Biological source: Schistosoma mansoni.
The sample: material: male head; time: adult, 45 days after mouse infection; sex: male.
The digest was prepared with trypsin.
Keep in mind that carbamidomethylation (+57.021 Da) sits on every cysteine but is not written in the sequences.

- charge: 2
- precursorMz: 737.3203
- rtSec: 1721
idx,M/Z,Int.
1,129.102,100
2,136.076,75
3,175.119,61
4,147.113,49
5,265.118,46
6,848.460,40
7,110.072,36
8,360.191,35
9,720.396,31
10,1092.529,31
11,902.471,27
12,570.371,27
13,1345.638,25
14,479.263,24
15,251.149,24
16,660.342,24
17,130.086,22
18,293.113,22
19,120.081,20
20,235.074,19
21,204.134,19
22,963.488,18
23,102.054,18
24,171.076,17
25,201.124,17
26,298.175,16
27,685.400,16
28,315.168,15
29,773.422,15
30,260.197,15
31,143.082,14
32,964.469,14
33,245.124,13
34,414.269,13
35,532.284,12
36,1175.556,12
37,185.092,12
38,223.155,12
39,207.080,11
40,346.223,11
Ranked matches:
1) M[Oxidation]SM[Oxidation]EDYDRPLGK: 0.99
PTMs: oxidation on M1 and oxidation on M3
Theoretical neutral mass: 1472.6276 Da
Share of listed intensity explained: 46%
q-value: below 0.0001
Protein: Ndr family, putative (A0A3Q0KBB7)
Precursor neutral mass: 1472.626 Da
Peak assignments:
147.113	y1
204.134	y2
414.269	y4
570.371	y5
685.400	y6
848.460	y7
963.488	y8
1092.529	y9
235.074	b2
129.102	y1-H2O
130.086	y1-NH3
171.076	b2-CH4SO
207.080	a2
102.054	E immonium
136.076	Y immonium